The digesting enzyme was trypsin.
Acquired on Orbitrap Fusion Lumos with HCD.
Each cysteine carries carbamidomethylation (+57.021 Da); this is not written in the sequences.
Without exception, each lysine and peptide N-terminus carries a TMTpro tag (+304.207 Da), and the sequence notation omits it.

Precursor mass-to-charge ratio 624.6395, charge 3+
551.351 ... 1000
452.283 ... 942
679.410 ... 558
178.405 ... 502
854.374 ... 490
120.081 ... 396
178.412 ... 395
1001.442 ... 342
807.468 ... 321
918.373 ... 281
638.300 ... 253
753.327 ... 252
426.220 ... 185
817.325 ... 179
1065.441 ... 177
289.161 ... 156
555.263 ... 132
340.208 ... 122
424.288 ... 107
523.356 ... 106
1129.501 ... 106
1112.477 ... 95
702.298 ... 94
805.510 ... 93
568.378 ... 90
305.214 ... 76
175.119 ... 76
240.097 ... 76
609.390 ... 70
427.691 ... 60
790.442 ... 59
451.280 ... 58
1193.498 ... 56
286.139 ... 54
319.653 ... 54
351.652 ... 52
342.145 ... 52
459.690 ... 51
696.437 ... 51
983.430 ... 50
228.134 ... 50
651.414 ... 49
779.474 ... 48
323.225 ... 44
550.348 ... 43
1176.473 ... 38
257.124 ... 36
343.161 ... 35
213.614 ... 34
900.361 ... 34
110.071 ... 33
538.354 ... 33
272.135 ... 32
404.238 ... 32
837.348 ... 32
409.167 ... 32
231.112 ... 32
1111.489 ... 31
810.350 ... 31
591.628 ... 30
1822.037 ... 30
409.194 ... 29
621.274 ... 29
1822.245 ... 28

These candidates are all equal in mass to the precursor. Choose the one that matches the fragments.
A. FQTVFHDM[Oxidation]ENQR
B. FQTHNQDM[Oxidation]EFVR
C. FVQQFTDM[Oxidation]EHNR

C, that is, FVQQFTDM[Oxidation]EHNR. Matched fragment ions of the b and y series: 2 for A, 2 for B and 17 for C.

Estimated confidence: 99%
Assignments: y1 (175.12), y2 (289.16), y3 (426.22), y3^2 (213.61), y4 (555.26), y5 (702.30), y5^2 (351.65), y6 (817.33), y6^2 (409.17), y7 (918.37), y7^2 (459.69), y8 (1065.44), y9 (1193.50), b1 (452.28), b2 (551.35), b3 (679.41), b4 (807.47), y2-NH3 (272.14), y3-NH3 (409.19), y5-CH4SO (638.30), y5-CH4SO^2 (319.65), y6-CH4SO (753.33), y7-CH4SO (854.37), y7-H2O (900.36), y7-CH4SO^2 (427.69), y8-CH4SO (1001.44), y9-CH4SO (1129.50), y9-NH3 (1176.47), b4-NH3 (790.44), a1 (424.29), a2 (523.36), a3 (651.41), a4 (779.47), VQ internal (228.13), QQ internal (257.12), imm H (110.07), imm F (120.08), tag ion (305.21)